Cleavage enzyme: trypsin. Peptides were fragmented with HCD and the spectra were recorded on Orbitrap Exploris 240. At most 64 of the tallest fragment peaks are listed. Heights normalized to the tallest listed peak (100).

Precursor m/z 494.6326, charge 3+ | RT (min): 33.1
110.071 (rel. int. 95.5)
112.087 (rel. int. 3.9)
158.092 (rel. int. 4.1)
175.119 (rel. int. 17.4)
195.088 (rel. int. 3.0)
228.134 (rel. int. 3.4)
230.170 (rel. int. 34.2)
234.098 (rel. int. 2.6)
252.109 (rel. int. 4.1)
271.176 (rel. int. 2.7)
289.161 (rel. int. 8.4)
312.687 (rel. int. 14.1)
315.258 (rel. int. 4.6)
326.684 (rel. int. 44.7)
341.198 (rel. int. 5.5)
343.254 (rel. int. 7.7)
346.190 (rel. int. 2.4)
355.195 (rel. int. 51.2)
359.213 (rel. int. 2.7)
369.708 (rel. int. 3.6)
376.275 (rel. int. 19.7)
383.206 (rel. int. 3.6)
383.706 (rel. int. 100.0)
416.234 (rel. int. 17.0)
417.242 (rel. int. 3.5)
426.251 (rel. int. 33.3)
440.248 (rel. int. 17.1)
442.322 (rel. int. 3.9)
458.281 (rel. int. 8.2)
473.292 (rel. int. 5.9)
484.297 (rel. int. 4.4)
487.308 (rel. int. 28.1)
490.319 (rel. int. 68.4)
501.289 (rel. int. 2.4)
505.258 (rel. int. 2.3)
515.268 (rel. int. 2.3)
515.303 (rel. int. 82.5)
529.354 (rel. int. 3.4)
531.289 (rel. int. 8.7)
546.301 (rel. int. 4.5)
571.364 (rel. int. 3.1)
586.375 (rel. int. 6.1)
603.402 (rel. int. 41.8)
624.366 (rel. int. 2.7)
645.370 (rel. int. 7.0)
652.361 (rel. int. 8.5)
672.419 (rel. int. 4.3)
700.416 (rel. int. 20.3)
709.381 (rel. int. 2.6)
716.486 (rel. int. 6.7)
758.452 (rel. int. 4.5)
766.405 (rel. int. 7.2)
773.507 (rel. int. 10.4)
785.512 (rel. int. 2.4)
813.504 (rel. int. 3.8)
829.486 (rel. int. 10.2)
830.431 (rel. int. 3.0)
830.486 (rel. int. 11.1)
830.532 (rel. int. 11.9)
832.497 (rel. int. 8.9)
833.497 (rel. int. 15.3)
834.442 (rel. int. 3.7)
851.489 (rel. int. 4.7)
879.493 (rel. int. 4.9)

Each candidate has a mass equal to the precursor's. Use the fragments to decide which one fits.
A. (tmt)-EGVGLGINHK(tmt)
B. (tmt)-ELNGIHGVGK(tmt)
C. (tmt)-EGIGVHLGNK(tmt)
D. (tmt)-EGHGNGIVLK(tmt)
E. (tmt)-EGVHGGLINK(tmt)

Final answer: E, (tmt)-EGVHGGLINK(tmt). b and y ion matches: 5 for A, 2 for B, 4 for C, 3 for D and 18 for E.

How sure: 99%
Assigned peaks: {"imm H": 110.071, "int(HG)": 195.088, "int(IN)": 228.134, "intact tag": 230.170, "int(HGG)": 252.109, "b4^2": 326.684, "b5-H2O^2": 346.190, "b5^2": 355.195, "b1": 359.213, "y1": 376.275, "b6^2": 383.706, "b2": 416.234, "b7^2": 440.248, "y2-NH3": 473.292, "y7^2": 484.297, "a3": 487.308, "y2": 490.319, "b3": 515.303, "y3-NH3": 586.375, "y3": 603.402, "a4": 624.366, "b4": 652.361, "b5": 709.381, "y4": 716.486, "b6": 766.405, "y5": 773.507, "y6-NH3": 813.504, "y6": 830.532, "a7": 851.489, "b7": 879.493}
Likely interfering peptide: (tmt)-IVSGNLR, charge 2, m/z 494.31; its peaks: y1 175.119, b2 442.322, b3 529.354, y5 546.301, y6 645.370, b5 700.416